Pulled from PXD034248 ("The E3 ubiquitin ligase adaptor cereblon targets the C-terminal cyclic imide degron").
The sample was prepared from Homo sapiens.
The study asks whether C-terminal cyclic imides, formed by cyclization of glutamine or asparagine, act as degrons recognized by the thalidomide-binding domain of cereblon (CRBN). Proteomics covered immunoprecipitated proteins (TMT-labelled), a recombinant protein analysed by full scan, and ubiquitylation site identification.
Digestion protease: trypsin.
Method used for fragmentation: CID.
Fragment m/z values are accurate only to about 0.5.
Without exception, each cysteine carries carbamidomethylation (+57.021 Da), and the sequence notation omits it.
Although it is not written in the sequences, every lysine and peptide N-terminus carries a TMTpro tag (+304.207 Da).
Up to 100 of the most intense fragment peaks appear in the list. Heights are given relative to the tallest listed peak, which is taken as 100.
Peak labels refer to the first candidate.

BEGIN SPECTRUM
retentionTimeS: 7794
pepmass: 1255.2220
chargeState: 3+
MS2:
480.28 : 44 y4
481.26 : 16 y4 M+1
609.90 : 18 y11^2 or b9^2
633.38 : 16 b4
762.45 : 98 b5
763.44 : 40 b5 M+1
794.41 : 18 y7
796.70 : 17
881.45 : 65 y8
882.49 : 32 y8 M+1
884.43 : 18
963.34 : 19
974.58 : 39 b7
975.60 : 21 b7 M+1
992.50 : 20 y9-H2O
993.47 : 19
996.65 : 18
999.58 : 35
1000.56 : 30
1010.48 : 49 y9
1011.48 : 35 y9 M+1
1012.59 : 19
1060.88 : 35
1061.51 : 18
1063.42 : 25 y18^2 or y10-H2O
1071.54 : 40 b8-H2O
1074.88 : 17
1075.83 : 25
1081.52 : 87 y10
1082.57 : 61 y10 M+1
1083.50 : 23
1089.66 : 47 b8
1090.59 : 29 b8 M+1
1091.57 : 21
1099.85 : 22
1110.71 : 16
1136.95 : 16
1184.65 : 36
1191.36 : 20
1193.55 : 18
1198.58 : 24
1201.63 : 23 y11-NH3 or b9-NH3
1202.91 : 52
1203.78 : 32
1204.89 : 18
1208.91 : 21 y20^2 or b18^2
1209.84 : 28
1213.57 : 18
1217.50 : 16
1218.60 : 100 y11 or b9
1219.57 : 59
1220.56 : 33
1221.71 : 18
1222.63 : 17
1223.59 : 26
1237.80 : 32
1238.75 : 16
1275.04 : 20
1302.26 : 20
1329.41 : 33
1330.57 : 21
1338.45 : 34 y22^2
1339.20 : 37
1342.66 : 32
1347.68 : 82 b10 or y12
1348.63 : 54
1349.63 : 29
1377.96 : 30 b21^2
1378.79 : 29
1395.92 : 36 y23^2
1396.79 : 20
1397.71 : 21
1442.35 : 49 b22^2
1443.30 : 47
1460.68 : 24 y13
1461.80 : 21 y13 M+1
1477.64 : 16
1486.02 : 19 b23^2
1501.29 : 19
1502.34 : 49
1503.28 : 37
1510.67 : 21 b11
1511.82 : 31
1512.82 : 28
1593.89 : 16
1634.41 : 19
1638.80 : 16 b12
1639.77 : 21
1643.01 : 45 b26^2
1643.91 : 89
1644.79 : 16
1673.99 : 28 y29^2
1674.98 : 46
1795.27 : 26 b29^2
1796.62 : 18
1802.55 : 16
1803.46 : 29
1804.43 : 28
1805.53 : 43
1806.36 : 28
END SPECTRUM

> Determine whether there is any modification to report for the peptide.
Negative.

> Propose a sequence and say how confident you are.
1. LSGAEPDDEEYQEFEEMLEHAESAQDFASR [confident, 99%]

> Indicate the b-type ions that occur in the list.
b4, b5, b7, b8, b11, b12, b21, b22, b23, b26 and b29.

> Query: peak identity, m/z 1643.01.
The peak at m/z 1643.01 is assigned to b26^2, which represents the first 26 residues (LSGAEPDDEEYQEFEEMLEHAESAQD), charge 2+.

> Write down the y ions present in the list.
y4, y7, y8, y9, y10, y13, y22, y23 and y29.